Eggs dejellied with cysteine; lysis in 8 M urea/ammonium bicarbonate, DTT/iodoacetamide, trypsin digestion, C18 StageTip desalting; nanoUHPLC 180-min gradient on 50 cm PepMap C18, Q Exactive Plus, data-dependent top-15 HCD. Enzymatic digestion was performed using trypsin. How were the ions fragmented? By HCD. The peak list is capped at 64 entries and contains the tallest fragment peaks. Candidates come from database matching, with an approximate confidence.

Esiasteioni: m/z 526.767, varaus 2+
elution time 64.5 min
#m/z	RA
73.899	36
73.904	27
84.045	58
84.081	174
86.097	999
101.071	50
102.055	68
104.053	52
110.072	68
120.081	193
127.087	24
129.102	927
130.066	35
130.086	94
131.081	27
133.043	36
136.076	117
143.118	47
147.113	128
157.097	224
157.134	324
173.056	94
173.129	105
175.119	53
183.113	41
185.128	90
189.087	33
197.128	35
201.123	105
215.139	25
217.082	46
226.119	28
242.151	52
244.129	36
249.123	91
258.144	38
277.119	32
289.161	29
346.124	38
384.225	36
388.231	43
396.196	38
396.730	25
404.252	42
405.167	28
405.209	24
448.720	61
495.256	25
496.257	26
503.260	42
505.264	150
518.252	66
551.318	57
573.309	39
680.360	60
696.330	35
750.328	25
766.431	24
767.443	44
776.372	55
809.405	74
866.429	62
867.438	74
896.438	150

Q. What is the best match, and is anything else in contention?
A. (carb)-LSEEFKEK, 0.85

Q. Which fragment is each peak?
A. 84.045: E-H2O immonium, 84.081: K-NH3 immonium, 86.097: L/I immonium, 102.055: E immonium, 120.081: F immonium, 129.102: a1+, 130.086: y1-NH3+, 147.113: y1+, 157.097: b1+, 189.087: int SE-CO, 217.082: int SE, 226.119: b2-H2O+, 244.129: b2+, 249.123: int EF-CO, 258.144: y2-H2O+, 277.119: int EF, 346.124: int SEE, 396.196: y6-H2O++, 404.252: y3+, 405.209: y6++, 448.720: y7++, 518.252: precursor-NH3++, 551.318: y4+, 680.360: y5+, 809.405: y6+, 896.438: y7+

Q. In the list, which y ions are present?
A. y1, y3, y4, y5, y6 and y7.

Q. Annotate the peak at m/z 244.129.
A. Peak m/z 244.129 -> b2+: the first 2 residues (LS), charge 1+.

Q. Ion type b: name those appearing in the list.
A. b1 and b2.

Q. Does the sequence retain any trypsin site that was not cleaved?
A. Total missed: 1 (after K6).